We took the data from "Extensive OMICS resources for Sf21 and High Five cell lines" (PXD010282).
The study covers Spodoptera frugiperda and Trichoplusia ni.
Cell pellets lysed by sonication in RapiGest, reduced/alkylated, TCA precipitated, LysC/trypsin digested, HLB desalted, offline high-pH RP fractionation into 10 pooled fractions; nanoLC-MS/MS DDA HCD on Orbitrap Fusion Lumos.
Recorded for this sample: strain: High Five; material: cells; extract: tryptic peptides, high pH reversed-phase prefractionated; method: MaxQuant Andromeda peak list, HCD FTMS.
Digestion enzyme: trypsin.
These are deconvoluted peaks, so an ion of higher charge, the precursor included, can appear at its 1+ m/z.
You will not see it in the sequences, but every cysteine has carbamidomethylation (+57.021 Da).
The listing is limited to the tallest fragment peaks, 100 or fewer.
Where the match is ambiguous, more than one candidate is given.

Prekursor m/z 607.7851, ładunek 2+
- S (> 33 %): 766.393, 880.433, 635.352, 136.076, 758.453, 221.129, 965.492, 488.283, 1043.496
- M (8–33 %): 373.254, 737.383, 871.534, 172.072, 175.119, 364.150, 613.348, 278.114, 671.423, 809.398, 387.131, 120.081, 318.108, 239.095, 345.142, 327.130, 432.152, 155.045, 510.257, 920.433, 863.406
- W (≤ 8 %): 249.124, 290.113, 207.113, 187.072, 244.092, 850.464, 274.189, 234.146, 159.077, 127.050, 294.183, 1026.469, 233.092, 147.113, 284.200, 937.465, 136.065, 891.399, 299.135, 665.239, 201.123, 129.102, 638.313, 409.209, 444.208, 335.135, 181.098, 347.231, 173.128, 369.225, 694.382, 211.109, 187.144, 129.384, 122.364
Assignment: GNYNMFDVVR
Match probability: 99%
Chemical formula: C53H79N15O16S | Calculated monoisotopic mass: 1213.5550 Da | Share of listed intensity explained: 52% | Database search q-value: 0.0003 | Neutral mass: 1213.556 Da | Order taken from the database: G1-N2
Assignments: 175.119 (y1); 274.189 (y2); 373.254 (y3); 488.283 (y4); 635.352 (y5); 766.393 (y6); 880.433 (y7); 1043.496 (y8); 172.072 (b2); 335.135 (b3); 863.406 (y7-NH3); 1026.469 (y8-NH3); 155.045 (b2-NH3); 318.108 (b3-NH3); 432.152 (b4-NH3); 278.114 (NY internal); 120.081 (F immonium); 136.076 (Y immonium)